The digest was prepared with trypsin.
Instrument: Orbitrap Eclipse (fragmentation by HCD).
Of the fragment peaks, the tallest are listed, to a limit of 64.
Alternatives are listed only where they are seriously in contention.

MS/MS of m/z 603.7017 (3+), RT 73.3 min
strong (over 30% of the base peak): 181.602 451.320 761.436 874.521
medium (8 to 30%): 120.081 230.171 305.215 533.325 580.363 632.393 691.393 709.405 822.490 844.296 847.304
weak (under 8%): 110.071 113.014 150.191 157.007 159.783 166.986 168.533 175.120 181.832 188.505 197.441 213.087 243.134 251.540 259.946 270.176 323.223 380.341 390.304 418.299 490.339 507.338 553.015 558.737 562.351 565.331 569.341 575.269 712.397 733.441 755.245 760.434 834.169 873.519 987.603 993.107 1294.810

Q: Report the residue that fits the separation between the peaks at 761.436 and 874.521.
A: The residue mass of leucine or isoleucine (L/I) is 113.084, which matches the gap of 113.085.

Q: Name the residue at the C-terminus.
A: That is lysine (K).

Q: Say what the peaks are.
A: 451.320 [y1], 580.363 [y2], 709.405 [y3], 822.490 [y4], 418.299 [b1], 533.325 [b2], 632.393 [b3], 761.436 [b4], 874.521 [b5], 987.603 [b6], 562.351 [y2-H2O], 691.393 [y3-H2O], 390.304 [a1], 733.441 [a4], 243.134 [internal EI], 305.215 [cleaved tag]

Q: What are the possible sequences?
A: (+304.21)-LDVEIILEEK(+304.21)
How sure: 0.99